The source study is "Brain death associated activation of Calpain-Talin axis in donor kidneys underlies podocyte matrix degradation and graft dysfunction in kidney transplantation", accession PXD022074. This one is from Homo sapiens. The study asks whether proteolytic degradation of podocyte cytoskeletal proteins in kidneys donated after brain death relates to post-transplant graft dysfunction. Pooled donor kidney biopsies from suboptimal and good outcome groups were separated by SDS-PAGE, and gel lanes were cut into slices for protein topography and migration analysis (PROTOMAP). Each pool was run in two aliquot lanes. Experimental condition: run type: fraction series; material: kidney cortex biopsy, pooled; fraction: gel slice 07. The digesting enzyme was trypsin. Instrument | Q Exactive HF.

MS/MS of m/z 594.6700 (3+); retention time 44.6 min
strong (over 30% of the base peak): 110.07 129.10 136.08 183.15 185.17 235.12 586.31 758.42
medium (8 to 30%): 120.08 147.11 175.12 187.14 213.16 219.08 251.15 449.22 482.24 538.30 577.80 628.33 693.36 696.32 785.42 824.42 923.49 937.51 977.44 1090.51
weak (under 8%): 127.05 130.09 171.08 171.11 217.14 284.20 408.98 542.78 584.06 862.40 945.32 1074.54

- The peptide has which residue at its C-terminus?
  Arginine, written R.

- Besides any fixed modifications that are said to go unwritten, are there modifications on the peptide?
  Negative.

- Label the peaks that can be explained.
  {"y1 +R": 175.12, "y4 +SGY": 482.24, "y6 +VD": 696.32, "y7 +K": 824.42, "y8 +I": 937.51, "y10 2+ +PH": 586.31, "y12 2+ +VD": 693.36, "y14 2+ +AI": 785.42, "b2 +LV": 213.16, "b3 +A": 284.20, "y10-NH3 2+": 577.80, "a2": 185.17, "internal VA": 171.11, "internal PH": 235.12, "internal HI": 251.15, "Imm-H": 110.07, "Imm-Y": 136.08}

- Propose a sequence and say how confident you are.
  LVAIVDPHIKVDSGYR (99%)

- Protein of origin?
  Neutral alpha-glucosidase AB (GANAB, Q14697), residues 463 to 478.

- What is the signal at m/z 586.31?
  At m/z 586.31: y10 2+, corresponding to the last 10 residues (PHIKVDSGYR), charge 2+.

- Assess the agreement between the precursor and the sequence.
  m/z calculated: 594.6685. Resulting error: +2.6 ppm.